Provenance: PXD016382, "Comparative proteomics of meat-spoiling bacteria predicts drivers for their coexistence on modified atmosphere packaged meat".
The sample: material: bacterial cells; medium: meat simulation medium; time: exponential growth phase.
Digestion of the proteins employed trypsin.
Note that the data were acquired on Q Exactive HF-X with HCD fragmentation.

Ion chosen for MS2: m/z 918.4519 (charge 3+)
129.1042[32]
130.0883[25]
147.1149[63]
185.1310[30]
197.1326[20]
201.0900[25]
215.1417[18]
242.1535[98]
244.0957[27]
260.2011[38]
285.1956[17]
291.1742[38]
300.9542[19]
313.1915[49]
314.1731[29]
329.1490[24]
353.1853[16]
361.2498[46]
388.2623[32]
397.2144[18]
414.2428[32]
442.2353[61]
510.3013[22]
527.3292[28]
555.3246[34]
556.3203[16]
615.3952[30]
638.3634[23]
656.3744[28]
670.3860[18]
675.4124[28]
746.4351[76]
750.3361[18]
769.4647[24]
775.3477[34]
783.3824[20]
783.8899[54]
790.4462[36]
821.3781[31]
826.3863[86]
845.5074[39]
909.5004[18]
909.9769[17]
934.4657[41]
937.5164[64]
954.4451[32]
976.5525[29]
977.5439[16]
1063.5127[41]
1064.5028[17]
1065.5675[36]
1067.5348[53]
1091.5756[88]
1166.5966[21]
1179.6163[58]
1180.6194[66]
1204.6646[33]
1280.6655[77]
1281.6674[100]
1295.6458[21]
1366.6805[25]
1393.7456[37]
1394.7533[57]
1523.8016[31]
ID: KYEAEEALEN(deam)GANEIDMVMNIGALK - tentative / KYEAEEALENGAN(deam)EIDMVMNIGALK - doubtful
The site of the modification is ambiguous.
Matched peaks, taking the likeliest candidate:
mz,ion
242.1535,internal-IGA
1091.5756,y10
746.4351,y7
147.1149,y1
934.4657,b8
1063.5127,b9
845.5074,y8
260.2011,y2
775.3477,b14++
1204.6646,y11
388.2623,y4
129.1042,y1-H2O
821.3781,b7
615.3952,y6
976.5525,y9
244.0957,internal-N(deam)GA
130.0883,y1-NH3
750.3361,b6